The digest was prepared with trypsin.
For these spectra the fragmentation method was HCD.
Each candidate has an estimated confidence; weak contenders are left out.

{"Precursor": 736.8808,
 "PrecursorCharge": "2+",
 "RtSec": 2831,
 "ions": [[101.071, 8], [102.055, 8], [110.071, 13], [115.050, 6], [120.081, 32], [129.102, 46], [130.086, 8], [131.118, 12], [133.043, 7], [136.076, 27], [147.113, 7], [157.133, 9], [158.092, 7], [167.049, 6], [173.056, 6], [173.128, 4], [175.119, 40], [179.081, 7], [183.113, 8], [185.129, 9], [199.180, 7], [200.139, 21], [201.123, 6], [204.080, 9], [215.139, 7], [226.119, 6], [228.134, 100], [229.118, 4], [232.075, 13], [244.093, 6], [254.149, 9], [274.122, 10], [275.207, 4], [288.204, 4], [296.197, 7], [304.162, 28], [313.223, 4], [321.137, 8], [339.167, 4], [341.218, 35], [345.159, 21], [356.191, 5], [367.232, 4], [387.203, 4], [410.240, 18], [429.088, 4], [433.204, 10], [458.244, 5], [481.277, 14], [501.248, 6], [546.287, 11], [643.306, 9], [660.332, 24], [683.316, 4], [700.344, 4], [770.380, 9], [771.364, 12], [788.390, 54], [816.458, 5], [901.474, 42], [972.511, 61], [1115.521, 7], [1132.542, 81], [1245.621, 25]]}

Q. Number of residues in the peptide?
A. Number of residues: 12.

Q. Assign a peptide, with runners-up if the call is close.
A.
1. [Carbamyl]-AILC[Carbamidomethyl]AIQNLEER	99%

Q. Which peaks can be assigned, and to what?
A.
imm. Q 101.071
imm. E 102.055
b1 115.050
imm. C(cam) 133.043
internal-AI-CO 157.133
y1-NH3 158.092
y1 175.119
internal-AI 185.129
a2 200.139
internal-C[Carbamidomethyl]A-CO 204.080
b2 228.134
internal-C[Carbamidomethyl]A 232.075
internal-LC[Carbamidomethyl] 274.122
y2 304.162
a3 313.223
b3 341.218
internal-LC[Carbamidomethyl]A 345.159
internal-IQN 356.191
internal-ILC[Carbamidomethyl] 387.203
y3 433.204
internal-ILC[Carbamidomethyl]A 458.244
b4 501.248
y4 546.287
y5-NH3 643.306
y5 660.332
y6-H2O 770.380
y6-NH3 771.364
y6 788.390
y7 901.474
y8 972.511
y9-NH3 1115.521
y9 1132.542
y10 1245.621

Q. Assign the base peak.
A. Ion: b2. m/z: 228.134. Corresponds to the first 2 residues (AI), charge 1+.

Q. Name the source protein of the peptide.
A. Midasin (MDN1, Q9NU22), residues 4514 to 4525.

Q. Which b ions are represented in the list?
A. b1, b2, b3 and b4.

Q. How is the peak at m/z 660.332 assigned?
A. It is y5 at m/z 660.332: the last 5 residues (NLEER), charge 1+.